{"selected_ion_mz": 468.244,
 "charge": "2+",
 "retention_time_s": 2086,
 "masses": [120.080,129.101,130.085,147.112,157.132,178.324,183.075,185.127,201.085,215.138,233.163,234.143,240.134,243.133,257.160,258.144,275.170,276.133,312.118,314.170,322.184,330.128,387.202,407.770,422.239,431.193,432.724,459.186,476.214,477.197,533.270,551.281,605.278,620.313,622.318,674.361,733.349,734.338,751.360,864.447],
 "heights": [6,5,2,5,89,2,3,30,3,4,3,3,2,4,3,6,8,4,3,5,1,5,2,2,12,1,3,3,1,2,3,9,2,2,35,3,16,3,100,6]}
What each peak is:
120.080,imm F
129.101,y1-H2O+
130.085,y1-NH3+
147.112,y1+
157.132,a2+
183.075,internal EA-H2O
185.127,b2+
201.085,internal EA
215.138,internal LE-CO
243.133,internal LE
257.160,y2-H2O+
258.144,y2-NH3+
275.170,y2+
276.133,internal FQ
312.118,internal EAE-H2O
314.170,b3+
330.128,internal EAE
422.239,y3+
432.724,y7++
476.214,internal AEFQ
477.197,internal EAEF
533.270,y4-H2O+
551.281,y4+
622.318,y5+
733.349,y6-H2O+
734.338,y6-NH3+
751.360,y6+
864.447,y7+
Assignment: ALEAEFQK - 99%
Modifications: none
Formula: C42H66N10O14
Calculated monoisotopic mass: 934.4760 Da
Share of listed intensity explained: 94%
Bonds covered: 7 of 7
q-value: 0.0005
Order not shown by the fragments: none

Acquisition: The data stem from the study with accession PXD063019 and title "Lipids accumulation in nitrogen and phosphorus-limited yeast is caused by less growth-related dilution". Species listed for the study: Yarrowia lipolytica and Rhodotorula toruloides. Recorded for this sample: strain: IFO0880; material: cells; method: label-free data-dependent acquisition, Orbitrap Fusion Lumos. The protease here was trypsin. Fragmentation | HCD.